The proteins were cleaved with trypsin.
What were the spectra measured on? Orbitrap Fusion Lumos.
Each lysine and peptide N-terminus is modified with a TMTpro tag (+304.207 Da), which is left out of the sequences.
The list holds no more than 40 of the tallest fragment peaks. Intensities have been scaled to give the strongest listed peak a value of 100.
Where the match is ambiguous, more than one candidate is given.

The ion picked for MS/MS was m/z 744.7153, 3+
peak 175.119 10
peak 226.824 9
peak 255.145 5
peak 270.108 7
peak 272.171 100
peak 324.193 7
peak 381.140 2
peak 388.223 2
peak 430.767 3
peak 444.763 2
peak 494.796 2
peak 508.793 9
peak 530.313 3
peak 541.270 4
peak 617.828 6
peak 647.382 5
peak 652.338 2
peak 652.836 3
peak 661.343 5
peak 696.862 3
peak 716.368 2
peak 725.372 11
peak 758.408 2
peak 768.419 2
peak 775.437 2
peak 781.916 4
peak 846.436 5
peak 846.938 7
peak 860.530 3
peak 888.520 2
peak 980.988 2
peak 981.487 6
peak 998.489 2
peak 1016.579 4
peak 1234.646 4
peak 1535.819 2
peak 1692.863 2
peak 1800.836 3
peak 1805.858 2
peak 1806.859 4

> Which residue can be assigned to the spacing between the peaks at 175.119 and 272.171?
The observed gap, 97.052, agrees with the residue mass of proline (P), 97.053.

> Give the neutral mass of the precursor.
A neutral mass of 2231.124 Da follows from (m/z − 1.00728) × 3.

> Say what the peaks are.
175.12 y1 | 255.15 y2-NH3 | 270.11 int. PGD | 272.17 y2 | 324.19 b3 2+ | 388.22 b4 2+ | 444.76 b5 2+ | 508.79 b6 2+ | 541.27 y5 | 617.83 b7 2+ | 647.38 b3 | 652.34 b8-H2O 2+ | 652.84 b8-NH3 2+ | 661.34 b8 2+ | 696.86 b9 2+ | 716.37 b10-H2O 2+ | 725.37 b10 2+ | 758.41 b4-NH3 | 775.44 b4 | 781.92 b11 2+ | 846.44 b12 2+ | 846.94 b12 2+ iso1 | 860.53 a5 | 888.52 b5 | 980.99 b15 2+ | 998.49 y10 | 1016.58 b6 | 1234.65 b7

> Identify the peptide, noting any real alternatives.
1. RADQIQW(diox)SAGIEPGDPR: fairly high

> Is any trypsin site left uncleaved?
The enzyme failed to cut after R1, giving a count of 1.

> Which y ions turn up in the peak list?
y1, y2, y5 and y10.

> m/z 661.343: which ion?
It is b8 2+ at m/z 661.343: the first 8 residues (RADQIQWS), charge 2+.

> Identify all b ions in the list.
b3, b4, b5, b6, b7, b8, b9, b10, b11, b12 and b15.